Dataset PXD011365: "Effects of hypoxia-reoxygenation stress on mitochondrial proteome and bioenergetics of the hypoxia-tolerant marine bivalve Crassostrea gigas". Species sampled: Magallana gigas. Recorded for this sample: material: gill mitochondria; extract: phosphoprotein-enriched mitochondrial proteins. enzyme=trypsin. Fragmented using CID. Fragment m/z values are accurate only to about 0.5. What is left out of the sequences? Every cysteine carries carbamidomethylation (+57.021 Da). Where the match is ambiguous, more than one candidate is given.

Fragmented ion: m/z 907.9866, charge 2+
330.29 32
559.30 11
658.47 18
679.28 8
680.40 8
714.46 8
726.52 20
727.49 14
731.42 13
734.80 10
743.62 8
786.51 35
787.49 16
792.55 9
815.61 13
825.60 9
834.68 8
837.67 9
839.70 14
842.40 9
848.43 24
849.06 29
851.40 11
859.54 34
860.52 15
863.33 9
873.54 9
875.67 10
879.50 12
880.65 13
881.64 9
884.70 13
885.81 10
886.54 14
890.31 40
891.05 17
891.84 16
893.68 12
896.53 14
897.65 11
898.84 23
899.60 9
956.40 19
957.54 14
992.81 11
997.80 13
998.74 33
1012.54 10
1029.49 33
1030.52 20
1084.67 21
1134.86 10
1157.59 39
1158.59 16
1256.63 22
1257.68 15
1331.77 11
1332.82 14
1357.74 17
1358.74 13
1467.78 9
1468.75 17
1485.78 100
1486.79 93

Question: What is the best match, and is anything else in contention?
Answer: ALDFGNLQGLQVTQPIT
Probability: 99%

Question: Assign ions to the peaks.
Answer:
| m/z | ion |
|---|---|
| 330.29 | y3 |
| 559.30 | y5 |
| 658.47 | y6 |
| 786.51 | y7 |
| 956.40 | y9 |
| 1084.67 | y10 |
| 731.42 | b7 |
| 859.54 | b8 |
| 1029.49 | b10 |
| 1157.59 | b11 |
| 1256.63 | b12 |
| 1357.74 | b13 |
| 1485.78 | b14 |
| 714.46 | b7-NH3 |
| 842.40 | b8-NH3 |
| 1012.54 | b10-NH3 |
| 1467.78 | b14-H2O |
| 1468.75 | b14-NH3 |
| 787.49 | y7 13C |
| 860.52 | b8 13C |
| 957.54 | y9 13C |
| 1030.52 | b10 13C |
| 1158.59 | b11 13C |
| 1257.68 | b12 13C |
| 1358.74 | b13 13C |
| 1486.79 | b14 13C |